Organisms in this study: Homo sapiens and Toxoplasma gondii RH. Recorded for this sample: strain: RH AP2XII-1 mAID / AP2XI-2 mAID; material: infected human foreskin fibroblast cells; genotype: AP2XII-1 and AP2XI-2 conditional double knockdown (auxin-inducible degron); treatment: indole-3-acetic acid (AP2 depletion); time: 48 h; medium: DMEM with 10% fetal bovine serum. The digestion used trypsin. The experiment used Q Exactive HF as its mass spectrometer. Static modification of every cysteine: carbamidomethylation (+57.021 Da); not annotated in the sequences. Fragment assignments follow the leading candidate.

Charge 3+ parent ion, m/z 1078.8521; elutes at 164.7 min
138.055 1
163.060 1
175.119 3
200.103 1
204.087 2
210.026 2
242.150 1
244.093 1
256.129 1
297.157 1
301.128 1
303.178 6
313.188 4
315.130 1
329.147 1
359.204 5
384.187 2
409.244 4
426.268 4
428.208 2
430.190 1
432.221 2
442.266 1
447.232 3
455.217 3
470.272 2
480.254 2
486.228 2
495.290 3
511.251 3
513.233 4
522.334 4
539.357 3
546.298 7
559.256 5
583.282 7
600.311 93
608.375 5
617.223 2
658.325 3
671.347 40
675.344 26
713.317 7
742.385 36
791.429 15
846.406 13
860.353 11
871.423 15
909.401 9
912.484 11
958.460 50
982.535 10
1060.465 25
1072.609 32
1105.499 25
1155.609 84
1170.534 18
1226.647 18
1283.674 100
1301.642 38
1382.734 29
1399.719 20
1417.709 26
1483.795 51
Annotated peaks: y1 +R (175.12), y2 +Q (303.18), y3 +E (432.22), y5 +PA (600.31), y6 +A (671.35), y7 +A (742.39), y8 +E (871.42), y9 +S (958.46), y10 +M(ox) (1105.50), y17^2+ (909.40), b2 +QA (200.10), b3 +L (313.19), b4 +L (426.27), b5 +L (539.36), y4-17 (486.23), y5-17 (583.28), y11-64 (1170.53), b4-17 (409.24), b5-17 (522.33), b6-18 (608.38), b13-18 (1399.72), internal PAS (256.13), internal QPA (297.16), internal QEA (329.15), internal QPAS (384.19), internal LSLQ (442.27), internal PASQE (513.23)
Putative peptide: QALLLSLQDYSGQPASQEAEM(ox)SEAAPAEQR - 90%
Calculated monoisotopic mass: 3233.5147 Da
Backbone bonds with an ion: 14 of 29
Protein match: 26S proteasome non-ATPase regulatory subunit 4,putative (BN1205_064440, B9PM09)
Organism: Toxoplasma gondii
Observed mass: 3233.534 Da
Stretches of unproven order: Q1-A2, S6-Q13, P14-E20, P26-A27